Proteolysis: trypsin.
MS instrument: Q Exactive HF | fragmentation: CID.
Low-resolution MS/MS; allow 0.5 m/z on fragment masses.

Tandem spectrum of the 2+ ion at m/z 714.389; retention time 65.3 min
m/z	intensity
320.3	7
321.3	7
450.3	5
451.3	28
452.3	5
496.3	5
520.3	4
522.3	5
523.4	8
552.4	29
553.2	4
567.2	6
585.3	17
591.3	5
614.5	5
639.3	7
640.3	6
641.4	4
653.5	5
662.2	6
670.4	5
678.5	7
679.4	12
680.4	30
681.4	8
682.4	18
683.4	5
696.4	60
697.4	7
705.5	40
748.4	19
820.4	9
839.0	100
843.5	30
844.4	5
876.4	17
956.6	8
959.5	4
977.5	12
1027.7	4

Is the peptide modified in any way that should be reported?
Yes. Present: a TMTpro tag on K10.

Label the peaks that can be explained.
y1 +K(tmtpro)	451.3
y2 +T	552.4
y3 +Q	680.4
y4 +Y	843.5
y5 +L	956.6
y6 +A	1027.7
y8(2+) +AE	614.5
b6	585.3
b7 +Y	748.4
b8 +Q	876.4
b9 +T	977.5
b6-H2O	567.2
b9-H2O	959.5
p-H2O(2+)	705.5
y1 M+1	452.3
y2 M+1	553.2
y3 M+1	681.4
y4 M+1	844.4

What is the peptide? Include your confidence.
AEAEALYQTK(tmtpro) (prob. 99%)

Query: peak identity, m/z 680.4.
At m/z 680.4: y3, corresponding to the last 3 residues (QTK), charge 1+.

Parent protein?
Keratin, type II cytoskeletal 73 (KRT73, Q86Y46), residues 319 to 328 (shared; other genes: 5).

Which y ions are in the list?
y1, y2, y3, y4, y5, y6 and y8.